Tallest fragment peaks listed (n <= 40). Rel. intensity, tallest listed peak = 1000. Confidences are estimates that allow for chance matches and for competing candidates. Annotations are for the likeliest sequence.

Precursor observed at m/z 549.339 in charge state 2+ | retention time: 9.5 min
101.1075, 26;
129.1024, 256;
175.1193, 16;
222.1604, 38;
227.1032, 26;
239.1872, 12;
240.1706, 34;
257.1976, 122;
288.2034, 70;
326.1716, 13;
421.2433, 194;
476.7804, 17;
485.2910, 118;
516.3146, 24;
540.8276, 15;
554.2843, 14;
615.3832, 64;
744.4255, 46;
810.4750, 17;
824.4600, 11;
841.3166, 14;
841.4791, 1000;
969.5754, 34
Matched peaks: 175.12 -> y1 | 288.20 -> y2 | 516.31 -> y4 | 615.38 -> y5 | 744.43 -> y6 | 841.48 -> y7 | 421.24 -> y7++ | 969.58 -> y8 | 485.29 -> y8++ | 257.20 -> b2 | 810.48 -> b7 | 824.46 -> y7-NH3 | 476.78 -> y8-NH3++ | 239.19 -> b2-H2O | 240.17 -> b2-NH3 | 101.11 -> a1 | 540.83 -> precursor-NH3++ | 227.10 -> internal PE | 326.17 -> internal PEV | 554.28 -> internal PEVVE
Match: KKPEVVEIR [99%]
PTMs: none
Formula: C49H88N14O14
Calculated mass: 1096.6604 Da
Explained intensity: 86%
Backbone bonds with an ion: 7 of 8
Observed mass: 1096.663 Da
Stretches of unproven order: V6-E7

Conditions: Organisms in this study: Nitratidesulfovibrio vulgaris str. Hildenborough and Methanococcus maripaludis S2. The study examines how membrane proteins change when the methanogenic archaeon Methanococcus maripaludis grows in syntrophic coculture with the bacterium Desulfovibrio vulgaris. Monocultures of each partner and cocultures were grown anaerobically in CCMA medium to stationary phase, in 5 biological replicates each, and analysed by label-free proteomics. enzyme=trypsin. Spectra from Orbitrap Exploris 480, fragmentation method HCD.